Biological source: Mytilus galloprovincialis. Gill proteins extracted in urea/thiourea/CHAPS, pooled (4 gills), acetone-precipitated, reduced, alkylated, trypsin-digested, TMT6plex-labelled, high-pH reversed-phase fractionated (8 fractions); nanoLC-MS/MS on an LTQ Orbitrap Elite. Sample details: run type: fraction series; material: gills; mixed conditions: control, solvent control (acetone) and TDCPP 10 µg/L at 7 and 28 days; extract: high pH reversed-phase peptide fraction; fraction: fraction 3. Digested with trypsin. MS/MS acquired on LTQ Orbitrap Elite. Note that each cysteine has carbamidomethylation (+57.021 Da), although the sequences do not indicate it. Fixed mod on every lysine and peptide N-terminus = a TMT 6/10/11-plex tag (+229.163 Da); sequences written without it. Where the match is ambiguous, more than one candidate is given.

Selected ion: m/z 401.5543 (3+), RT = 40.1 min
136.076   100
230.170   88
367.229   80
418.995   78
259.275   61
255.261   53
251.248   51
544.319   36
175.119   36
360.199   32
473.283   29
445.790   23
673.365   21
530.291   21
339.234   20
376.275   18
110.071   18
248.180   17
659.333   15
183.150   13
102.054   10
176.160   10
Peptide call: HYEALANR 0.99
PTMs: only the fixed ones; Elemental formula: C50[13C]4H84N15[15N]O15; Calculated mass: 1201.6407 Da; Precursor mass error: +0.3 ppm; Share of listed intensity explained: 61%; Cleavages seen: 6 of 7; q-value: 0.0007; Protein match: Protein transport protein SEC23 (MGAL_10B000911, A0A8B6BZ28); Location: 337-344; Organism: Mytilus galloprovincialis; Measured neutral mass: 1201.641 Da
Ions assigned:
175.119 y1
360.199 y3
473.283 y4
544.319 y5
673.365 y6
367.229 b1
530.291 b2
659.333 b3
339.234 a1
102.054 imm. E
110.071 imm. H
136.076 imm. Y
230.170 whole tag